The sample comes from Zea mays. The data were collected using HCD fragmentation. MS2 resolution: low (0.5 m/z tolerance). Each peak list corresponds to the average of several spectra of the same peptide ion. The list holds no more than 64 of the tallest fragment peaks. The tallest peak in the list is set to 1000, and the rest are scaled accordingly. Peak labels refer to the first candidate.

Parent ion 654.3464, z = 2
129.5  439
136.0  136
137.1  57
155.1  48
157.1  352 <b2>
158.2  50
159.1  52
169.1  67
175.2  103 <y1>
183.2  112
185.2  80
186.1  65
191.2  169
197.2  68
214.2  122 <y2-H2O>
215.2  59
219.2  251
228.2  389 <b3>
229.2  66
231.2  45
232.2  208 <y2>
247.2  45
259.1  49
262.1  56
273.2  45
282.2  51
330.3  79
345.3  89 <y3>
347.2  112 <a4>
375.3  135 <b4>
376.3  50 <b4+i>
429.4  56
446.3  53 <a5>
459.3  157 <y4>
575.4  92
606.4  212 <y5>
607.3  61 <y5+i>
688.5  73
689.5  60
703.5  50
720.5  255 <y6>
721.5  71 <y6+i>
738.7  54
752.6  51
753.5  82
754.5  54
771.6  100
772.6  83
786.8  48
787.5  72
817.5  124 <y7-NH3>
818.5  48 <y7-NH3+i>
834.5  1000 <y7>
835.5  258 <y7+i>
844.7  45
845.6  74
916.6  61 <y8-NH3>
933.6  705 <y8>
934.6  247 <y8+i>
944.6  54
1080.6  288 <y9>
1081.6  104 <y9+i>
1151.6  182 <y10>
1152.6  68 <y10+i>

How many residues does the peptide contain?
12 residues in total.

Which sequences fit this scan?
GVAFVNNFNIGR (near certain)

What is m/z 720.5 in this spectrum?
The peak at m/z 720.5 comes from y6, that is, the last 6 residues (NFNIGR), charge 1+.